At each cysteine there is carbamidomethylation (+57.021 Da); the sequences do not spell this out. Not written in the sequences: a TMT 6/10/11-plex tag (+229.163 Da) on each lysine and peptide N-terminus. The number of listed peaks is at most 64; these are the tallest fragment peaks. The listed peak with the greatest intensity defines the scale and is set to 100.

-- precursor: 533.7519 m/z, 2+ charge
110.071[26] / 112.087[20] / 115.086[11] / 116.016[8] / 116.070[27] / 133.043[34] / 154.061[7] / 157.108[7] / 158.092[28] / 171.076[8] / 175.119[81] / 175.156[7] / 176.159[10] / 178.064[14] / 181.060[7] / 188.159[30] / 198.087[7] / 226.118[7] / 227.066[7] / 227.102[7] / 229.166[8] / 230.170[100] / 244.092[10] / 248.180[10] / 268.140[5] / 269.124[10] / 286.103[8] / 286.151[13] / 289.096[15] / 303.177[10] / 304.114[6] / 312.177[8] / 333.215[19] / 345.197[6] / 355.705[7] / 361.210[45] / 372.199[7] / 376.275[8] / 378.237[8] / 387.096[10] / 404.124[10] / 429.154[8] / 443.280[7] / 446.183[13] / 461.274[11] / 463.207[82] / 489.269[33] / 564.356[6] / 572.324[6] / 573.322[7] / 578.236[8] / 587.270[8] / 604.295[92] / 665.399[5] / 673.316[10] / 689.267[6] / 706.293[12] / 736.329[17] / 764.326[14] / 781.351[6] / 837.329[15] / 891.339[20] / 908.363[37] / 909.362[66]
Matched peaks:
  175.119 y1 +R
  303.177 y3 +GA
  463.207 y4 +C
  578.236 y5 +N[Deamidated]
  706.293 y7 +AG
  361.210 b1 +M
  489.269 b3 +AG
  604.295 b4 +N[Deamidated]
  764.326 b5 +C
  157.108 y1-H2O
  158.092 y1-NH3
  286.151 y3-NH3
  446.183 y4-NH3
  689.267 y7-NH3
  587.270 b4-NH3
  333.215 a1
  461.274 a3
  736.329 a5
  244.092 internal AGN[Deamidated]
  289.096 internal CGA
  404.124 internal AGN[Deamidated]C
  112.087 Imm-R-NH3
  133.043 Imm-C(cam)
  230.170 cleaved tag
First choice: MAGN[Deamidated]CGAR
Reliability: confident
Modified residues: deamidation on N4
Chemical formula: C38[13C]4H72N13[15N]O14S2
Monoisotopic mass: 1065.4898 Da
Protein: Interleukin-1 receptor-associated kinase 3 (IRAK3, Q9Y616)
Species: Homo sapiens

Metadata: Source organism: Homo sapiens. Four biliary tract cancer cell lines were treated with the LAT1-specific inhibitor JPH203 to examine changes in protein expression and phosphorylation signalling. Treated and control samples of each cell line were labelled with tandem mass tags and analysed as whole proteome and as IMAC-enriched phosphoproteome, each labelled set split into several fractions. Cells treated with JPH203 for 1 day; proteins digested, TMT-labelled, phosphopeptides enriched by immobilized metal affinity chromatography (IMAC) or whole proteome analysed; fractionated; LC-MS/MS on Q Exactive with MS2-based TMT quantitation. Recorded for this sample: strain: KKU-213; material: biliary tract cancer cells; extract: whole proteome. Proteolysis was carried out with trypsin. Measurements were performed with Q Exactive as the instrument.